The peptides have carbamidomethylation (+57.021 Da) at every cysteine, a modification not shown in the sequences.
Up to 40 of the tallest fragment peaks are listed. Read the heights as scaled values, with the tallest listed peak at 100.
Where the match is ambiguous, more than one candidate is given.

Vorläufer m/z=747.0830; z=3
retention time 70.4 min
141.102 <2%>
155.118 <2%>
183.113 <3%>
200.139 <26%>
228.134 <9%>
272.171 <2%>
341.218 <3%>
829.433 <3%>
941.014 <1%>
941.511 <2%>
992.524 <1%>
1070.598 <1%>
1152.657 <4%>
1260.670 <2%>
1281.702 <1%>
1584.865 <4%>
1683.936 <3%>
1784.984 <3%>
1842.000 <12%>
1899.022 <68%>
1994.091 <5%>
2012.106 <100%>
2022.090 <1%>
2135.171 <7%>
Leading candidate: NILGGTVFREPIICK(+42.01)NIPR 99%
Mods: acetylation on K15; Mass error: -1.6 ppm; Cleavages seen: 10 of 18; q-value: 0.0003; Source protein: Isocitrate dehydrogenase [NADP], mitochondrial (Idh2, P54071); Protein positions: 141-159; Organism: Mus musculus; Order not fixed by the main ion series: N1-I2, F8-R9, P11-I13, C14-I17, P18-R19
Peak identities: a2 at 200.139; b2 at 228.134; y2 at 272.171; b3 at 341.218; y6 at 829.433; y16-H2O++ at 941.014; b9-NH3 at 941.511; y9 at 1152.657; y10 at 1281.702; y12 at 1584.865; y13 at 1683.936; y14 at 1784.984; y15 at 1842.000; y16 at 1899.022; y17-H2O at 1994.091; y17 at 2012.106

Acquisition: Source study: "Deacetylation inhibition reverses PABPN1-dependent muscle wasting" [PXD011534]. Organism(s): Mus musculus. The sample: genotype: PABPN1 knockdown (shRNA); extract: acetyl-lysine peptide enrichment. Proteins were proteolysed with trypsin. Instrument of acquisition: Q Exactive.